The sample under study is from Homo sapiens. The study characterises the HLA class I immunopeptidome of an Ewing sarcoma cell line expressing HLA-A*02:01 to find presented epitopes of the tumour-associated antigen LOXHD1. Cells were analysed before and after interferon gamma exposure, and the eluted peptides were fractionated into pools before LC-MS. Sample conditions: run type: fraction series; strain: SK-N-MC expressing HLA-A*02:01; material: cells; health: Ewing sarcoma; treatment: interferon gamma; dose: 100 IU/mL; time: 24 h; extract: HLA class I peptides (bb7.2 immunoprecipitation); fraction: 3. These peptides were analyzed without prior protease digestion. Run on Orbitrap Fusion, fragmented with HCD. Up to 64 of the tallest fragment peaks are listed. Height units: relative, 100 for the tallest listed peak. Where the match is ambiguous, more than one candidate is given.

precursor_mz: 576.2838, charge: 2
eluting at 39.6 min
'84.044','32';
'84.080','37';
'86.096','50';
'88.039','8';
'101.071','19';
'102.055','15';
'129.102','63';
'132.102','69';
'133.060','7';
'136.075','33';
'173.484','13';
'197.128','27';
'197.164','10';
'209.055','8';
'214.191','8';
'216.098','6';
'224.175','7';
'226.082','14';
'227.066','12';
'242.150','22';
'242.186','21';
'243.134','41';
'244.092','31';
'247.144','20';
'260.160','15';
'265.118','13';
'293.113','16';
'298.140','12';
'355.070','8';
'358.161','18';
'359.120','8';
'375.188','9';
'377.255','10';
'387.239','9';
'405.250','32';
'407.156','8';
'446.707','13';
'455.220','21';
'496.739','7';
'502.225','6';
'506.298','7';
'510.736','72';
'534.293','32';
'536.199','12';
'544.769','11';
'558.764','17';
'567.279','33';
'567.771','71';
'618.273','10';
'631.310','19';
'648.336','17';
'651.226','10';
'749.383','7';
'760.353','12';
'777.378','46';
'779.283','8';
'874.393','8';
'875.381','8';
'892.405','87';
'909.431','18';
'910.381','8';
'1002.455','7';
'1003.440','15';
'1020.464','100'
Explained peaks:
- y1 +L, 132.102
- y2 +Q, 260.160
- y3 +D, 375.188
- y5 +NE, 618.273
- y7 +YE, 910.381
- b2 +KI, 242.186
- b3 +Y, 405.250
- b4 +E, 534.293
- b5 +N, 648.336
- b6 +E, 777.378
- b7 +D, 892.405
- b7²⁺, 446.707
- b8 +Q, 1020.464
- b8²⁺, 510.736
- y2-H2O, 242.150
- y2-NH3, 243.134
- y3-NH3, 358.161
- b2-H2O, 224.175
- b3-H2O, 387.239
- b5-NH3, 631.310
- b6-NH3, 760.353
- b7-H2O, 874.393
- b7-NH3, 875.381
- b8-H2O, 1002.455
- b8-NH3, 1003.440
- b8-NH3²⁺, 502.225
- a2, 214.191
- a3, 377.255
- a4, 506.298
- a6, 749.383
- prec-H2O²⁺, 567.279
- prec-NH3²⁺, 567.771
- int EN-CO, 216.098
- int EN-H2O, 226.082
- int EN, 244.092
- int YE-CO, 265.118
- int YE, 293.113
- int NED, 359.120
- int YEN, 407.156
- int YENE, 536.199
- imm. E-H2O, 84.044
- imm. K-NH3, 84.080
- imm. L/I, 86.096
- imm. D, 88.039
- imm. Q, 101.071
- imm. E, 102.055
- imm. Y, 136.075
Proposed peptides:
1) KIYENEDQL (prob. 99%)
Modifications: none | Theoretical neutral mass: 1150.5506 Da | Matched intensity: 81% | Bond coverage: 7 of 8 | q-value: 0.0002 | From protein: Mesoderm induction early response protein 2 (MIER2, Q8N344) | Species: Homo sapiens | Measured neutral mass: 1150.553 Da